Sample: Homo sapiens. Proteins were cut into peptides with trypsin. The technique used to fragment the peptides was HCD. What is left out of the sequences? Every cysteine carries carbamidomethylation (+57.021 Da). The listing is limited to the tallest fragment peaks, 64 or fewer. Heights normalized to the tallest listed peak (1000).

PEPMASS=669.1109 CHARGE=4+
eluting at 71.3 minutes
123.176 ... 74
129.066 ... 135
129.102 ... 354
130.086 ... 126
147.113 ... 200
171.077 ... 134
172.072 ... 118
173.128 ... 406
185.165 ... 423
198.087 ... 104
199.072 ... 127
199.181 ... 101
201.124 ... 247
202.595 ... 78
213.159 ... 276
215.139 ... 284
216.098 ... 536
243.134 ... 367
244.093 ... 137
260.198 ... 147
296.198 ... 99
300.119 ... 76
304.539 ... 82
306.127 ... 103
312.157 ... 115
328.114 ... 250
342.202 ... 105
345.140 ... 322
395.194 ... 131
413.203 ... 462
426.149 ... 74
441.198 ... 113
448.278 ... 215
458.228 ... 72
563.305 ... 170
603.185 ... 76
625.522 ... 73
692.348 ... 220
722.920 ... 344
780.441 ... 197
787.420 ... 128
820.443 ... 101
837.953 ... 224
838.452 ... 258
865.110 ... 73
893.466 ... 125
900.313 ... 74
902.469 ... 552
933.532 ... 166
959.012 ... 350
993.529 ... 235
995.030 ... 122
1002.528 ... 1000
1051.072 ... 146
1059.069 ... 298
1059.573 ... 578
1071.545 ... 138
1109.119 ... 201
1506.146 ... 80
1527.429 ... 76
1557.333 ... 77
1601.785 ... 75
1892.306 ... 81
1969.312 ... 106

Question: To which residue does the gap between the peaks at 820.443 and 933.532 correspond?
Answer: The gap is 113.089, which matches leucine or isoleucine (L/I), residue mass 113.084.

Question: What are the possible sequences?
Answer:
1. TNELVLSLEDDERLLLKEDSTLK, 99%

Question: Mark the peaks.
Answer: 147.11 [y1 +K]; 260.20 [y2 +L]; 448.28 [y4 +ST]; 563.31 [y5 +D]; 692.35 [y6 +E]; 820.44 [y7 +K]; 933.53 [y8 +L]; 722.92 [y12(2+)]; 780.44 [y13(2+) +D]; 837.95 [y14(2+) +D]; 902.47 [y15(2+) +E]; 959.01 [y16(2+) +L]; 1002.53 [y17(2+) +S]; 1059.07 [y18(2+) +L]; 216.10 [b2 +TN]; 345.14 [b3 +E]; 458.23 [b4 +L]; 129.10 [y1-H2O]; 130.09 [y1-NH3]; 893.47 [y15-H2O(2+)]; 993.53 [y17-H2O(2+)]; 198.09 [b2-H2O]; 199.07 [b2-NH3]; 328.11 [b3-NH3]; 441.20 [b4-NH3]; 173.13 [internal LS-CO]; 185.17 [internal LV-CO]; 201.12 [internal LS]; 213.16 [internal LV]; 215.14 [internal TL]; 243.13 [internal EL]; 244.09 [internal NE]; 342.20 [internal ELV]; 838.45 [y14(2+) M+1]; 1059.57 [y18(2+) M+1]